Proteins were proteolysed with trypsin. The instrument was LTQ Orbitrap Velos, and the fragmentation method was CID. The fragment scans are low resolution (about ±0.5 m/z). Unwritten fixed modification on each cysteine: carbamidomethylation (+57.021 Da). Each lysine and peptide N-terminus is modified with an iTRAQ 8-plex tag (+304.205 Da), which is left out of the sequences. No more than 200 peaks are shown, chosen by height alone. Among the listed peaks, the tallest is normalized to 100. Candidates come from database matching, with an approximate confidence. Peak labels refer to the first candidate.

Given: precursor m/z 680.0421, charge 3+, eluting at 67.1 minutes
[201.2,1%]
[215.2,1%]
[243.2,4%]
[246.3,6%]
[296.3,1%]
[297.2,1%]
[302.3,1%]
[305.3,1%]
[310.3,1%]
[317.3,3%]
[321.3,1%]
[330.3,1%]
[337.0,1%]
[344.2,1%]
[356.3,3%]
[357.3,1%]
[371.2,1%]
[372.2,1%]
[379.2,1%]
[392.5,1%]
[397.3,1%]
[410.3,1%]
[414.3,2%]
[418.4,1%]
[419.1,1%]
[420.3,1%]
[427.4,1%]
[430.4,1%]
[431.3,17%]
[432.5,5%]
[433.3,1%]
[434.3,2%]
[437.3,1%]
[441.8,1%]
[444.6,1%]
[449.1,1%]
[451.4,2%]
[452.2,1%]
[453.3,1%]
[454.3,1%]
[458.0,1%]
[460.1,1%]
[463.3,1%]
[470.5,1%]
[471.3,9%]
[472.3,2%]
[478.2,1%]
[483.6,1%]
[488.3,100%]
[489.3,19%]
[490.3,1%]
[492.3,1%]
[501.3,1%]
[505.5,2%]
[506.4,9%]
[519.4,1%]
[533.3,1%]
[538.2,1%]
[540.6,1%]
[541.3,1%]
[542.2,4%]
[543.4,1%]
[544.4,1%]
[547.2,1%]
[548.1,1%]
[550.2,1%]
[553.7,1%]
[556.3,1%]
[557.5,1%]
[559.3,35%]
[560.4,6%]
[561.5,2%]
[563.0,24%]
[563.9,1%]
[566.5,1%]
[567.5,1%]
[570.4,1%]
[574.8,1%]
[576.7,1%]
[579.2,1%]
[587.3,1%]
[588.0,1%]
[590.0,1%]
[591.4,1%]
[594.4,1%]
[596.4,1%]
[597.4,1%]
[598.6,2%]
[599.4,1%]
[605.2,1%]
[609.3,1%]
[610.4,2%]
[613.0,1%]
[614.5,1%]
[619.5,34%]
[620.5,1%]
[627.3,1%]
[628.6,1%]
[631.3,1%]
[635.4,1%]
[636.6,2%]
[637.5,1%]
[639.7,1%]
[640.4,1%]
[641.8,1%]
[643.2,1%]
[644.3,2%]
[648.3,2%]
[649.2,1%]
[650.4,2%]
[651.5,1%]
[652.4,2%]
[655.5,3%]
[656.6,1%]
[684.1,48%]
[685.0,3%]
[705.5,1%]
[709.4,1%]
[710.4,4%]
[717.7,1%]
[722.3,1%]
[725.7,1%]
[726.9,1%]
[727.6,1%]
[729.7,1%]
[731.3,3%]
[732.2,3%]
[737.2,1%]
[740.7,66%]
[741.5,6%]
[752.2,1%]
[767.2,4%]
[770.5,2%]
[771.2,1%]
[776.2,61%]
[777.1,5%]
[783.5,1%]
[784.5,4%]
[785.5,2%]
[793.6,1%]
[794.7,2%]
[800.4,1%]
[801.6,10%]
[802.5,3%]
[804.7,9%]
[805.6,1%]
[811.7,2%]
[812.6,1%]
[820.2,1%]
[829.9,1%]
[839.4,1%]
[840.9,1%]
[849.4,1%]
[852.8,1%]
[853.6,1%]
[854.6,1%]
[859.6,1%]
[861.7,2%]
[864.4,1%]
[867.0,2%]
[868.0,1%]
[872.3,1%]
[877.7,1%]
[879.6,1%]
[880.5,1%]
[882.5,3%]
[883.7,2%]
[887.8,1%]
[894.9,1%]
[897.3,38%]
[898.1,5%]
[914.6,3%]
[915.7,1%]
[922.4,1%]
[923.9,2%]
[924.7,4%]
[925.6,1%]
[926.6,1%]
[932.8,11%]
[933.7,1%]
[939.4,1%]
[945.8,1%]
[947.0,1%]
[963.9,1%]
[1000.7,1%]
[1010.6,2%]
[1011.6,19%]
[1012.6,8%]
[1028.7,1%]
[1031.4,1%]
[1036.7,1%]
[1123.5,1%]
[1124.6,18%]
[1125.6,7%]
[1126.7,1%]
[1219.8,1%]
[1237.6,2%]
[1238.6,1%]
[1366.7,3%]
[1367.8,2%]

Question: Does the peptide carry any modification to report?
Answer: No.

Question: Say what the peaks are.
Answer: 488.3 (y5) | 740.7 (b10^2) | 776.2 (b11^2) | 684.1 (b9^2) | 897.3 (b14^2) | 559.3 (y6) | 619.5 (b8^2) | 563.0 (b7^2) | 1011.6 (b6) | 489.3 (y5 M+1) | 1124.6 (b7) | 431.3 (y4) | 932.8 (b15^2) | 801.6 (y8) | 506.4 (b6^2) | 471.3 (y5-NH3) | 804.7 (b12^2) | 1012.6 (b6 M+1) | 1125.6 (b7 M+1) | 246.3 (y2) | 560.4 (y6 M+1) | 542.2 (y6-NH3) | 784.5 (y8-NH3) | 710.4 (b3) | 914.6 (y9) | 802.5 (y8 M+1) | 1366.7 (b9) | 882.5 (b5) | 655.5 (y7-NH3) | 317.3 (y3) | 472.3 (y5-NH3 M+1) | 434.3 (b1) | 505.5 (y10-H2O^2) | 414.3 (y4-NH3) | 861.7 (b13^2) | 1367.8 (b9 M+1) | 785.5 (y8-NH3 M+1) | 915.7 (y9 M+1) | 543.4 (y6-NH3 M+1) | 656.6 (y7-NH3 M+1)

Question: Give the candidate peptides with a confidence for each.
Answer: EYLTAEILELAGNAAR (0.99)

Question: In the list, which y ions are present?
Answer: y2, y3, y4, y5, y6, y8 and y9.

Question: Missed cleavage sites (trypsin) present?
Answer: It has none.

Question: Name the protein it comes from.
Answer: Histone H2A type 1-C (P0C169, Rattus norvegicus), residues 57 to 72 (shared; other genes: 22).

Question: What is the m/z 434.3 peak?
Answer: m/z 434.3 is identified as b1, representing the first residue (E), charge 1+.